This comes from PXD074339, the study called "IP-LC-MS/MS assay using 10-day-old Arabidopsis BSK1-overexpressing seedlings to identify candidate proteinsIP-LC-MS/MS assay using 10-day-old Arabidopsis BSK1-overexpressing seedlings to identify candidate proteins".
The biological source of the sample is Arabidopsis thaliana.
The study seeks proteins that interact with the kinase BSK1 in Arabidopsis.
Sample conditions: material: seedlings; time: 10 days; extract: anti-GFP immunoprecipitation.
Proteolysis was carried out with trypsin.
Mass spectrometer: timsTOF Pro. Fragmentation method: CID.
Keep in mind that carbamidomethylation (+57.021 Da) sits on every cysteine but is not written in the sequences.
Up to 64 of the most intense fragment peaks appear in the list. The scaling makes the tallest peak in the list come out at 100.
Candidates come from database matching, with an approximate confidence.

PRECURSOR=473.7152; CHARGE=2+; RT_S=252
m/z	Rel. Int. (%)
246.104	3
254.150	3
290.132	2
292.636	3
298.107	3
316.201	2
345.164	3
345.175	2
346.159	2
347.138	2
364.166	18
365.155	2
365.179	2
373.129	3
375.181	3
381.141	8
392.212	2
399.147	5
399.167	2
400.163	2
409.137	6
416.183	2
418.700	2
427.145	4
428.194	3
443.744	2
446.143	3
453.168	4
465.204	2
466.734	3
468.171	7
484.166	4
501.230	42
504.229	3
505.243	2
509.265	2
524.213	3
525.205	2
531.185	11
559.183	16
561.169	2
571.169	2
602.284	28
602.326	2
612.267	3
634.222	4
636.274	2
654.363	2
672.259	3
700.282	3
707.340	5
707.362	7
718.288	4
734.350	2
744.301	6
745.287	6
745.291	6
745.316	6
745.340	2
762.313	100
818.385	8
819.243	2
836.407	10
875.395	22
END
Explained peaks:
  292.636 y5-18^2+
  345.164 b3
  346.159 y3-18
  347.138 y3-17
  364.166 y3
  381.141 internal CTH-18
  399.147 internal CTH
  428.194 b4-18
  465.204 p-17^2+
  501.230 y4
  559.183 internal CTHC
  602.284 y5
  744.301 y6-18
  745.287 y6-17
  762.313 y6
  875.395 y7
Best hit: AICTHCGK (0.99)
Modifications: only the fixed ones
Bonds covered: 5 of 7
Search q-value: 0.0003
Precursor neutral mass: 945.416 Da